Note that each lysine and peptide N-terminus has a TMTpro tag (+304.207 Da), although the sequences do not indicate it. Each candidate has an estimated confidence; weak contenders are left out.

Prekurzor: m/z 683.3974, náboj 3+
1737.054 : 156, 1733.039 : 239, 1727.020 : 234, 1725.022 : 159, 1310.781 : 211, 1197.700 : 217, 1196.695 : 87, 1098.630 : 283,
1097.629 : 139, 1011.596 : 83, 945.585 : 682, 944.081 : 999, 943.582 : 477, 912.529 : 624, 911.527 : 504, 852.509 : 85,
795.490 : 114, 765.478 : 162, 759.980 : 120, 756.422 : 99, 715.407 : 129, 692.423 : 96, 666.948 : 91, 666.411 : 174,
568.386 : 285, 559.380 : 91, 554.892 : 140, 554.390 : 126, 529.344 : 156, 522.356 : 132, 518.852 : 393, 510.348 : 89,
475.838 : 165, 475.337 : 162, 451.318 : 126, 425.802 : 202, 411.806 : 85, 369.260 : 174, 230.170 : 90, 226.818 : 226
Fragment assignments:
mz,ion
451.318,y1
522.356,y2
756.422,y4
666.411,b3
765.478,b4
852.509,b5
692.423,y4-64
Peptide matches: {"FTLVSAQQLSM(+15.99)AK": 0.90}
Calculated monoisotopic mass: 2047.1633 Da
Error: +3.5 ppm
Share of listed intensity explained: 10%
Bond coverage: 6 of 12
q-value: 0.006
Observed mass: 2047.170 Da
Residues the ladder does not order: F1-L3, A6-L9, S10-M11
Further peaks fit a co-eluting peptide: KIVSVPVGEALLGR [z=3] - y5 529.344, y7 715.407, y9 911.527, y11 1097.629, y12 1196.695

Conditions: The peptides result from digestion with trypsin. Data acquired on Orbitrap Fusion Lumos.